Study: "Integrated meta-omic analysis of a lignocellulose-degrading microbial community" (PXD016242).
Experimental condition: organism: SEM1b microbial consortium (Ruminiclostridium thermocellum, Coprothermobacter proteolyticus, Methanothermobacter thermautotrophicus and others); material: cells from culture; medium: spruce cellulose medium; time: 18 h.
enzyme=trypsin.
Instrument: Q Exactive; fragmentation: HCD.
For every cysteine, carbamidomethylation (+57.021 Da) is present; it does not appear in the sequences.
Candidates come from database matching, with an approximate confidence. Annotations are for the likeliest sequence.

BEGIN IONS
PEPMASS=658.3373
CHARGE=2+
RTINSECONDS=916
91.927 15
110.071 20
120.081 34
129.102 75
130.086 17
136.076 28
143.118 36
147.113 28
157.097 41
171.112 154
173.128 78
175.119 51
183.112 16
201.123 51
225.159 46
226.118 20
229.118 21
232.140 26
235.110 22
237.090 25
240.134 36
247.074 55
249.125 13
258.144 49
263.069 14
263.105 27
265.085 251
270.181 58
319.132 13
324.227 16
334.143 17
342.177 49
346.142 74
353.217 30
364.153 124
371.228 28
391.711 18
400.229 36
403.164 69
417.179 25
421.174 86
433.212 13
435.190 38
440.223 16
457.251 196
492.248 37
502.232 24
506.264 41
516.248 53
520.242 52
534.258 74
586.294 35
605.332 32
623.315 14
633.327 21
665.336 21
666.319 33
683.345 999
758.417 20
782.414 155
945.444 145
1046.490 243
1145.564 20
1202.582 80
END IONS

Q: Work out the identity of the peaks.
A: {"y7": 683.345, "internal TM[Dioxidation]": 265.085, "y10": 1046.490, "y5": 457.251, "y8": 782.414, "b2": 171.112, "y9": 945.444, "internal VTM[Dioxidation]": 364.153, "internal GVTM[Dioxidation]": 421.174, "y12": 1202.582, "internal VT-CO": 173.128, "internal GV-CO": 129.102, "internal VTM[Dioxidation]-H2O": 346.142, "b5": 534.258, "b3": 270.181, "internal TM[Dioxidation]-H2O": 247.074, "b5-H2O": 516.248, "y1": 175.119, "internal VT": 201.123, "y7²⁺": 342.177, "internal GVT": 258.144, "a5": 506.264, "internal GV": 157.097, "internal GVT-H2O": 240.134, "y4": 400.229, "a2": 143.118, "y6": 586.294, "y7-NH3": 666.319, "a6": 605.332, "b4-H2O": 353.217, "b4": 371.228, "internal M[Dioxidation]V": 263.105, "y2": 232.140, "internal TM[Dioxidation]-CO": 237.090, "internal M[Dioxidation]V-CO": 235.110, "b6": 633.327, "y7-H2O": 665.336, "internal GPA": 226.118, "y11": 1145.564, "y8²⁺": 391.711, "internal VT-H2O": 183.112, "y5-NH3": 440.223}

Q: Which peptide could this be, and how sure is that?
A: IGVTM[Dioxidation]VPEGPAGR
Conf.: 0.90